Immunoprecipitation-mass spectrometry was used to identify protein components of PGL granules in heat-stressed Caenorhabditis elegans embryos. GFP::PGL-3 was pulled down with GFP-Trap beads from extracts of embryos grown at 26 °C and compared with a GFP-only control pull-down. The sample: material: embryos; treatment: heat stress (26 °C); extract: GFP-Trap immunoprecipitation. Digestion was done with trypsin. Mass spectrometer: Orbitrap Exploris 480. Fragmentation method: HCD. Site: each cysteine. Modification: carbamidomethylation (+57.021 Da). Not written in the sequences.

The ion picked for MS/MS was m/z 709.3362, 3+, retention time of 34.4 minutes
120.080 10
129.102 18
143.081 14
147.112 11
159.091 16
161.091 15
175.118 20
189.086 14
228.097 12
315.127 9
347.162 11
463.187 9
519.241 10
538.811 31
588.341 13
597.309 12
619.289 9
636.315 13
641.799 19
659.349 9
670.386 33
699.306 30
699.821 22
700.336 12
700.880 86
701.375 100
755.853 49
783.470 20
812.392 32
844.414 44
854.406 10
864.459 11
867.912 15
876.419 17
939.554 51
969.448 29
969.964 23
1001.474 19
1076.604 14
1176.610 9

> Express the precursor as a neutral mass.
2124.987 Da [(m/z − 1.00728) × 3].

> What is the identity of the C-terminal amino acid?
It is arginine (R).

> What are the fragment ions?
175.118 (y1 +R), 347.162 (y3 +GD), 597.309 (y5 +HI), 854.406 (y8 +AAD), 1001.474 (y9 +F), 641.799 (y12++ +SGH), 699.306 (y13++ +D), 755.853 (y14++ +I), 812.392 (y15++ +I), 876.419 (y16++ +Q), 969.448 (y18++ +GE), 189.086 (b2 +ST), 844.414 (b8), 867.912 (y16-NH3++), 228.097 (b3-H2O), 161.091 (a2), 315.127 (int. GEQ), 120.080 (imm. F)

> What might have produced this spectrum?
STGEQIIDSGHFAADHIGDR
ID confidence: 99%

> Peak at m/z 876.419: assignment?
Peak m/z 876.419 -> y16++: the last 16 residues (QIIDSGHFAADHIGDR), charge 2+.